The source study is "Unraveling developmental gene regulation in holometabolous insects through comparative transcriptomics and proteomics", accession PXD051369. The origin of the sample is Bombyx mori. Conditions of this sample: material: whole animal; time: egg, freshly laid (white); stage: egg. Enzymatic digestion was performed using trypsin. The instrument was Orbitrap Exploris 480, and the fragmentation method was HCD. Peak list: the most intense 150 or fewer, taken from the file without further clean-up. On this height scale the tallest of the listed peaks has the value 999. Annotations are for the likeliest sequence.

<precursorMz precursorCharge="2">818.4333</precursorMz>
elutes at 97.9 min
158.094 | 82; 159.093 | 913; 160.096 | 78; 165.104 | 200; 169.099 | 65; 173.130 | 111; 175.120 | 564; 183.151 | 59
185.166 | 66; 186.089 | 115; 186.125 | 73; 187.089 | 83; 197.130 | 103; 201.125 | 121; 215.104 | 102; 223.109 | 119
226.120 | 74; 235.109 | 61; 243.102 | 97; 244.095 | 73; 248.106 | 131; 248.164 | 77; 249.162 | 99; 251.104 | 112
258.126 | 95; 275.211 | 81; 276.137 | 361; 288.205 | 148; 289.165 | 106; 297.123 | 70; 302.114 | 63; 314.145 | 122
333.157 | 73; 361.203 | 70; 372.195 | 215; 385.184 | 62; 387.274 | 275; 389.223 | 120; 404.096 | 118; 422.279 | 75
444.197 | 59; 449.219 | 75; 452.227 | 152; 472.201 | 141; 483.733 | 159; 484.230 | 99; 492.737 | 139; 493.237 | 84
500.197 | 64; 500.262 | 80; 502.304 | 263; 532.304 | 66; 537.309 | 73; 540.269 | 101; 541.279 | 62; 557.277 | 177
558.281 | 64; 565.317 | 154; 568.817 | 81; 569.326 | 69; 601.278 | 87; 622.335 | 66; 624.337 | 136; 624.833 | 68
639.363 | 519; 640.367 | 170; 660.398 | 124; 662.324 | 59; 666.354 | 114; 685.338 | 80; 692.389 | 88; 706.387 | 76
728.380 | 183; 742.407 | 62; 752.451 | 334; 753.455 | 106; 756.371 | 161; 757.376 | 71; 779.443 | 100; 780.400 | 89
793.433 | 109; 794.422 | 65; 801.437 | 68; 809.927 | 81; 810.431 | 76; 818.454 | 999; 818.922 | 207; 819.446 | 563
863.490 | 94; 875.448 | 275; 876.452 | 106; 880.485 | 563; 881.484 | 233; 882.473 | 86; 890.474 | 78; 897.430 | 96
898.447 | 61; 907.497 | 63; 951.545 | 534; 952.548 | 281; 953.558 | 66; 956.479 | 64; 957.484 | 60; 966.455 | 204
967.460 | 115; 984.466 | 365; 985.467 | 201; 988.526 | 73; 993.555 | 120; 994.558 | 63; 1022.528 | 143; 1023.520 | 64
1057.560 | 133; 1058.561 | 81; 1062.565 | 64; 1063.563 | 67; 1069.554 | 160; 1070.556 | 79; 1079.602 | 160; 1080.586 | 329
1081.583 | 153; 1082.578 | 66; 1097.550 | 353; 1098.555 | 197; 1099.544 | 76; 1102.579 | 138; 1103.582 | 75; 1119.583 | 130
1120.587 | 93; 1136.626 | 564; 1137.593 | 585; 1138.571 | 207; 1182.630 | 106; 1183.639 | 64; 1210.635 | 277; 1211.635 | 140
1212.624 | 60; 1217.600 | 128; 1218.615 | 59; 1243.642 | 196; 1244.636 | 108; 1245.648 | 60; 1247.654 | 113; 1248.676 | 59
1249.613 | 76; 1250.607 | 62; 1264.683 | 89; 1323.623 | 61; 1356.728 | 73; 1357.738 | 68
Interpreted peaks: 175.120 y1+ | 288.205 y2+ | 387.274 y3+ | 502.304 y4+ | 639.363 y5+ | 752.451 y6+ | 951.545 y8+ | 1079.602 y9+ | 1136.626 y10+ | 568.817 y10++ | 1264.683 y11+ | 706.387 y12++ | 372.195 b3+ | 557.277 b5+ | 685.338 b6+ | 756.371 b7+ | 1249.613 b11+ | 158.094 y1-NH3+ | 622.335 y5-NH3+ | 863.490 y7-NH3+ | 1062.565 y9-NH3+ | 1247.654 y11-NH3+ | 624.337 y11-NH3++ | 197.130 a2+ | 728.380 a7+ | 809.927 precursor-NH3++ | 333.157 internal-FQG | 385.184 internal-QGQA | 389.223 internal-IFQ | 558.281 b5+ iso1 | 624.833 y11-NH3++ iso1 | 640.367 y5+ iso1 | 753.455 y6+ iso1 | 757.376 b7+ iso1 | 810.431 precursor-NH3++ iso1 | 952.548 y8+ iso1 | 953.558 y8+ iso2 | 1063.563 y9-NH3+ iso1 | 1250.607 b11+ iso1
Best match: (pyro)-QIFQGQAQIHDVLR (prob. 0.90)
PTMs: cyclisation to pyroglutamate on the N-terminus
Theoretical neutral mass: 1634.8529 Da
Precursor mass error: -0.5 ppm
Explained intensity: 29%
Backbone bonds with an ion: 12 of 13
From protein: L-type lectin-like domain-containing protein (A0A8R2R1W2)
Location: 318-331
Order taken from the database: Q1-I2